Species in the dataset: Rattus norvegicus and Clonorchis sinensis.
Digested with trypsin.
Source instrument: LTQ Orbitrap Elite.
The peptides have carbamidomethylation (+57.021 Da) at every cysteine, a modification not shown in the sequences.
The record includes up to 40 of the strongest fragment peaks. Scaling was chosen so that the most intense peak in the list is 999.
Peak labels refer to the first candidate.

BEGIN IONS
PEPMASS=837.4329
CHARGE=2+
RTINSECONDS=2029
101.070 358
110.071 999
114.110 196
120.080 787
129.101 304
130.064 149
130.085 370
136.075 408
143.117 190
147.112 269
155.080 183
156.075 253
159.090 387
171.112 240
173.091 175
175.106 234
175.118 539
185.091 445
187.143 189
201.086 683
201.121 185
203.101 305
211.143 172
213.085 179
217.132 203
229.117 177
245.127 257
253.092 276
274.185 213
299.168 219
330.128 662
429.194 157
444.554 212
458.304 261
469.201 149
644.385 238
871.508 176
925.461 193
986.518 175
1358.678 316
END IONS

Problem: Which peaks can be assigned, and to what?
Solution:
imm(W)	159.090
a2	175.106
y1	175.118
b2-18	185.091
b2	203.101
y2	274.185
y4	458.304
y5	644.385
y7	871.508
y12	1358.678

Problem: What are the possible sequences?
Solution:
* TTIGNSNDNLWAIVR 99%

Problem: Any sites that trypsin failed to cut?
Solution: It has none.

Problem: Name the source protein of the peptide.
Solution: Phospholipase B-like (CLF_109833, G7YJV2, Clonorchis sinensis), residues 348 to 362; it is shared, with other genes numbering 1.

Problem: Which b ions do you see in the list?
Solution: b2.

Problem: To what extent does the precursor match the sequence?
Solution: Theoretical m/z = 837.4339, thus error = -1.2 ppm.